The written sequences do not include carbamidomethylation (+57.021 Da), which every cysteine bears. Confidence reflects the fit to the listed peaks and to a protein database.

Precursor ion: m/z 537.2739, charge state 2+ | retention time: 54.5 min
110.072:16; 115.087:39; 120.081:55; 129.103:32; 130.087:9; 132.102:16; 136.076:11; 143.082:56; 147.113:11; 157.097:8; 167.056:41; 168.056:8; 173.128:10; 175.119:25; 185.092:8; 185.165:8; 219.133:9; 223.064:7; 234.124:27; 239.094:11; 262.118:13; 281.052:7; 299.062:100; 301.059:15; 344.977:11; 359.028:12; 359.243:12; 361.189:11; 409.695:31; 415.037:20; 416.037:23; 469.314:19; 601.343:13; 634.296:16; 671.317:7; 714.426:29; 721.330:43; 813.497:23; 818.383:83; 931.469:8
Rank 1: [Carbamyl]-VLPSCDLAR
Conf.: 0.99
Competing matches: none found
Modified residues: carbamylation on the N-terminus
Formula: C44H76N14O15S
Theoretical neutral mass: 1072.5335 Da
Share of listed intensity explained: 35%
Taxon: Homo sapiens
Neutral mass: 1072.533 Da
Fragment annotation:
115.087: a1
143.082: b1
175.119: y1
359.243: y3
409.695: y7 2+
634.296: y5
721.330: y6
818.383: y7
931.469: y8

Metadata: In terms of species, the sample is from Homo sapiens. Recorded for this sample: material: liver tissue; method: LC-MS/MS, Q Exactive HF. Digestion protease: trypsin. The fragmentation method was HCD.